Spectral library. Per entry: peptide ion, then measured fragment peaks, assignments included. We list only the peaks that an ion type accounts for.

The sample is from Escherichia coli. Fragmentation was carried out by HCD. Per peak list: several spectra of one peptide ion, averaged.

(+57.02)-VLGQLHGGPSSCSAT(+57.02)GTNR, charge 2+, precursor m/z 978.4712
1686.750/14 y17
1501.673/35 y15
1388.598/69 y14
1251.535/100 y13
1194.513/35 y12
1137.492/36 y11
843.890/7 y17^2
819.445/9 b8
791.445/9 a8
762.426/14 b7
705.403/35 b6
568.345/38 b5
455.261/69 b4
447.229/8 y4
327.203/15 b3
270.181/57 b2
242.186/61 a2
175.119/12 y1
Confidence: 0.99